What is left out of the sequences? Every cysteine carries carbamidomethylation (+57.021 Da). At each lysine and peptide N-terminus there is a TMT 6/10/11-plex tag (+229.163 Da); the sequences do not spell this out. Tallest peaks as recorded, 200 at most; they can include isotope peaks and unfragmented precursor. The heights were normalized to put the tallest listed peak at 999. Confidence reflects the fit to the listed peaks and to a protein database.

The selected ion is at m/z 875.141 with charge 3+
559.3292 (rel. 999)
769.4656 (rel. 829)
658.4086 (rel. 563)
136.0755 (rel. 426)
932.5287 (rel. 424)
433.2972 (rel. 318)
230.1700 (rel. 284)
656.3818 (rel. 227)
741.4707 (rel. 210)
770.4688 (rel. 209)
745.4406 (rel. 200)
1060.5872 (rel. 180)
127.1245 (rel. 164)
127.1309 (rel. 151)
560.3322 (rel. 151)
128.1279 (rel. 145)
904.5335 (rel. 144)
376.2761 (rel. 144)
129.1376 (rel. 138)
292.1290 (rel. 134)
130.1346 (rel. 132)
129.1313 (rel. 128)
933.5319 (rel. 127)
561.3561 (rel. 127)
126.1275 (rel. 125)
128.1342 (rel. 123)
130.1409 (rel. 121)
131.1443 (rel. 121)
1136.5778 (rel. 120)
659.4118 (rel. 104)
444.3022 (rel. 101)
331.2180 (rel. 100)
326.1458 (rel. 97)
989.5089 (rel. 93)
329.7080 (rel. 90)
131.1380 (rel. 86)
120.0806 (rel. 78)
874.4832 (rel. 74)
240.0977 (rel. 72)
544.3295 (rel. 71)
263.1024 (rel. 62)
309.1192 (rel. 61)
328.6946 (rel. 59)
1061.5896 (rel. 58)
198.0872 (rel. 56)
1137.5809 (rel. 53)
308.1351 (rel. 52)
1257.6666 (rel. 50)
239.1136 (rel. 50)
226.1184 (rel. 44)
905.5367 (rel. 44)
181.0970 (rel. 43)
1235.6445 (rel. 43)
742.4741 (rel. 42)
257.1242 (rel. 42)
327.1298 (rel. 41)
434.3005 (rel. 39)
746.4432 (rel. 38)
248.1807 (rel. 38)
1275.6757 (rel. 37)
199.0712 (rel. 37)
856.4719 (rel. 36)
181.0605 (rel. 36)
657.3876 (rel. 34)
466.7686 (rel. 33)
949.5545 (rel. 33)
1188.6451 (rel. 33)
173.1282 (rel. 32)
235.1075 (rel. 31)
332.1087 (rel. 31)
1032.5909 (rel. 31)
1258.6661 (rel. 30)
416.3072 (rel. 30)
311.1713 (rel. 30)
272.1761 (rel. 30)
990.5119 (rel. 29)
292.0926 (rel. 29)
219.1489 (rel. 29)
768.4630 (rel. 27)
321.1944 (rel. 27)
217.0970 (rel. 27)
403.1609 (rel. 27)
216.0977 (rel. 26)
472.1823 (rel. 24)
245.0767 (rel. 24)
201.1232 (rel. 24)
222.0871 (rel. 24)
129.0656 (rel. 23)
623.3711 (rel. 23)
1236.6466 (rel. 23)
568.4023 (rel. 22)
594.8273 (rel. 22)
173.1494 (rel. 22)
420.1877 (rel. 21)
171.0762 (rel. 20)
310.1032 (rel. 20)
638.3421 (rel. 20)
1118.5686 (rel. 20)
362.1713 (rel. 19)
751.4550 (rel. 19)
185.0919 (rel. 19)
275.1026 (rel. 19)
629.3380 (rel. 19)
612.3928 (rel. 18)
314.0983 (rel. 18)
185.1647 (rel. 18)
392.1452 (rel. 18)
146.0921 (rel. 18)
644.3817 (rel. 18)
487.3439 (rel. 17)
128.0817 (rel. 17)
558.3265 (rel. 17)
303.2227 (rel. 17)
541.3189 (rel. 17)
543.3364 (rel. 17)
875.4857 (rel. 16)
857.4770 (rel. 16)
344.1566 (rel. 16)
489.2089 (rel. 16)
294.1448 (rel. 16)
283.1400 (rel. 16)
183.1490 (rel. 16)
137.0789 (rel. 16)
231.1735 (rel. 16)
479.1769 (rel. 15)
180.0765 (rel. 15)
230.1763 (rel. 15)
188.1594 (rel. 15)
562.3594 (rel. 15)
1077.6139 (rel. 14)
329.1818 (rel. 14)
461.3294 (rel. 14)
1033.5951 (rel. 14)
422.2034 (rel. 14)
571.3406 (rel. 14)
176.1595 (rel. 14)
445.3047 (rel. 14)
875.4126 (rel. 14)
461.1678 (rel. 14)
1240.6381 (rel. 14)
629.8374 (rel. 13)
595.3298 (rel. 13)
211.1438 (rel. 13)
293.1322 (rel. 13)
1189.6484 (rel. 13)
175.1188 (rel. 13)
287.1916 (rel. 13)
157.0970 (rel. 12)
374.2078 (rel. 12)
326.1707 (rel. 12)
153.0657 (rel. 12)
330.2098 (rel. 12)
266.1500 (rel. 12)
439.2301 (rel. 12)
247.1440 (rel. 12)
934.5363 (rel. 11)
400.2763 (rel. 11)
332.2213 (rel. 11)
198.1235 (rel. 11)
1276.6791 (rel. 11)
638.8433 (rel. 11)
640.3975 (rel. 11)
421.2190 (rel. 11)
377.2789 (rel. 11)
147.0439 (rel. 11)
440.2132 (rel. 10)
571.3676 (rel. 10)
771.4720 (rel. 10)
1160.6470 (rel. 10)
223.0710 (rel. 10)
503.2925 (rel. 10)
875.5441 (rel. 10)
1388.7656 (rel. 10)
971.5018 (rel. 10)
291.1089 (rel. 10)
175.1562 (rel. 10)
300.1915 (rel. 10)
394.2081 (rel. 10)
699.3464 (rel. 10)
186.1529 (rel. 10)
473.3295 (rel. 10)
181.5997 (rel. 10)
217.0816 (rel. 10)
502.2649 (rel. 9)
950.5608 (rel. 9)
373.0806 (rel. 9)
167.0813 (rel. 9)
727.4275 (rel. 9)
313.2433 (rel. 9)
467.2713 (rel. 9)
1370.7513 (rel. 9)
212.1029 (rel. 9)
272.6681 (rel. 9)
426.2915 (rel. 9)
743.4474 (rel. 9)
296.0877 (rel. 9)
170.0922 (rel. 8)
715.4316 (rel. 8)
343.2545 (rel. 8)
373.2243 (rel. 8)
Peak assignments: y1 = 376.28, y2 = 433.30, y3 = 561.36, y4 = 658.41, y4²⁺ = 329.71, y5 = 745.44, y5²⁺ = 373.22, y7 = 989.51, y8 = 1136.58, y9 = 1235.64, b1 = 331.22, b2 = 444.30, b3 = 559.33, b4 = 656.38, b5 = 769.47, b6 = 932.53, b7 = 1060.59, b8 = 1188.65, b9 = 1275.68, b10 = 1388.77, y3-NH3 = 544.33, y3-NH3²⁺ = 272.67, y4-H2O = 640.40, y4-NH3²⁺ = 321.19, y5-H2O = 727.43, y6-H2O = 856.47, y7-H2O = 971.50, y8-H2O = 1118.57, b2-H2O = 426.29, b3-H2O = 541.32, b5-H2O = 751.46, b9-H2O = 1257.67, b10-H2O = 1370.75, a1 = 303.22, a2 = 416.31, a5 = 741.47, a6 = 904.53, a7 = 1032.59, a8 = 1160.65, internal-SP-CO = 157.10, internal-SP-H2O = 167.08, internal-SL-CO = 173.13, internal-PL-CO = 183.15, internal-SP = 185.09, internal-QS-H2O = 198.09, internal-PQ-CO = 198.12, internal-ES-H2O = 199.07, internal-SL = 201.12, internal-PL = 211.14, internal-QS = 216.10, internal-ES = 217.08, internal-VF-CO = 219.15, internal-PQ = 226.12, internal-FD-CO = 235.11, internal-DE = 245.08, internal-VF = 247.14, internal-QQ = 257.12, internal-FD = 263.10, internal-PQG = 283.14, internal-YQ = 292.13, internal-SLV = 300.19, internal-QSL-H2O = 311.17, internal-DES-H2O = 314.10, internal-QQS-H2O = 326.15, internal-LDP = 326.17, internal-QSL = 329.18, internal-DES = 332.11, internal-QQS = 344.16, internal-VFD = 362.17, internal-PLY = 374.21, internal-FDE = 392.15, internal-YQQ = 420.19, internal-FDES = 479.18, internal-PLYQ = 502.26, imm. F = 120.08, imm. Y = 136.08, tag ion = 230.17, tag reporter = 126.13, tag reporter = 127.12, tag reporter = 127.13, tag reporter = 128.13, tag reporter = 128.13, tag reporter = 129.13, tag reporter = 129.14, tag reporter = 130.13, tag reporter = 130.14, tag reporter = 131.14, tag reporter = 131.14, imm. Y+i = 137.08, tag ion+i = 231.17, internal-YQ+i = 293.13, y4²⁺+i = 330.21, b1+i = 332.22, y1+i = 377.28, y2+i = 434.30, b2+i = 445.30, b3+i = 560.33, y3+i = 562.36, b4+i = 657.39, y4+i = 659.41, a5+i = 742.47, y5+i = 746.44, b5+i = 770.47, b5+2i = 771.47, y6-H2O+i = 857.48, a6+i = 905.54, b6+i = 933.53, b6+2i = 934.54, y7+i = 990.51, a7+i = 1033.60, b7+i = 1061.59, y8+i = 1137.58, b8+i = 1189.65, y9+i = 1236.65, b9-H2O+i = 1258.67, b9+i = 1276.68
Candidate: TLDPLYQQSLVFDESPQGK
Est. probability: 0.99
Could also be: n/a
Chemical formula: C113[13C]8H189N25[15N]2O37
Calculated monoisotopic mass: 2622.3947 Da
Explained intensity: 85%
Species: Rattus norvegicus
Residues the ladder does not order: D13-E14

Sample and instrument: Species of origin: Rattus norvegicus. Sample conditions: material: whole brain. Proteolysis: trypsin. Instrument = Orbitrap Fusion; fragmentation = HCD.